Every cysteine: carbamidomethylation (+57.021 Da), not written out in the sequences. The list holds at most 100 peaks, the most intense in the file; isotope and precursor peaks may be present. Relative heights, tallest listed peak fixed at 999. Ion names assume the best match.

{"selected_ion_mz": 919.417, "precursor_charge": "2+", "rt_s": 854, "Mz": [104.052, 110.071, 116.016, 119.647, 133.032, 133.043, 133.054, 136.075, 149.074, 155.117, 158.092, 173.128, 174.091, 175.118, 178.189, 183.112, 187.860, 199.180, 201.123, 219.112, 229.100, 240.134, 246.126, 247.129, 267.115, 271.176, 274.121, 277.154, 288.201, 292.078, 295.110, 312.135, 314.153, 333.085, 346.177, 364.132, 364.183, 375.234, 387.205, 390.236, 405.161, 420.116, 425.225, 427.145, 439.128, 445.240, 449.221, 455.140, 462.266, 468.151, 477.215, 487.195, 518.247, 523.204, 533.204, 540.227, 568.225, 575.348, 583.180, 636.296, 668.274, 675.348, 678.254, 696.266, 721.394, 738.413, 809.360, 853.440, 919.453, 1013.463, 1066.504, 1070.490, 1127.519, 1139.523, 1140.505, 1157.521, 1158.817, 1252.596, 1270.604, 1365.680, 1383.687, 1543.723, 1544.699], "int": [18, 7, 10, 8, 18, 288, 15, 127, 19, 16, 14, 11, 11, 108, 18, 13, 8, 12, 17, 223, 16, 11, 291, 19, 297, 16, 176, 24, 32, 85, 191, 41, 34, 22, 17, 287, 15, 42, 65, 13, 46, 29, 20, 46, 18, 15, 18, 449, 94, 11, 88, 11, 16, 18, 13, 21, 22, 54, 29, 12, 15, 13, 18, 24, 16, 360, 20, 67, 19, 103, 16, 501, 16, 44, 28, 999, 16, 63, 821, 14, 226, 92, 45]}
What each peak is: {"104.052": "imm(M)", "133.043": "imm(C(cam))", "136.075": "imm(Y)", "158.092": "y1-NH3", "173.128": "int. LS-CO", "175.118": "y1", "183.112": "int. LS-H2O", "201.123": "int. LS", "246.126": "int. CI-CO", "247.129": "int. CI-CO 13C", "267.115": "a2", "271.176": "y2-NH3", "274.121": "int. CI", "277.154": "int. YL", "288.201": "y2", "292.078": "int. MC", "295.110": "b2", "333.085": "int. GCD", "346.177": "int. YLS-H2O", "364.183": "int. YLS", "375.234": "y3", "387.205": "int. CIL", "405.161": "int. MCI", "420.116": "int. SGCD", "427.145": "a3", "439.128": "int. CDY", "445.240": "y4-NH3", "455.140": "b3", "462.266": "y4", "518.247": "int. MCIL", "540.227": "a4", "568.225": "b4", "575.348": "y5", "738.413": "y6", "853.440": "y7", "1013.463": "y8", "1070.490": "y9", "1140.505": "y10-NH3", "1157.521": "y10", "1252.596": "y11-H2O", "1270.604": "y11", "1365.680": "y12-H2O", "1383.687": "y12", "1543.723": "y13"}
Putative peptide: YMCILSGCDYLSSLR [0.99]
Modified residues: only the fixed ones | Intensity explained: 83% | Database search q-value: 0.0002 | Observed mass: 1836.819 Da | Order taken from the database: Y1-M2

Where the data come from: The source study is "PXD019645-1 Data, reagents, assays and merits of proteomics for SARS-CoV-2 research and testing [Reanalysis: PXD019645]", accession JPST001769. Cleaved with trypsin. The instrument used was Orbitrap Fusion Lumos.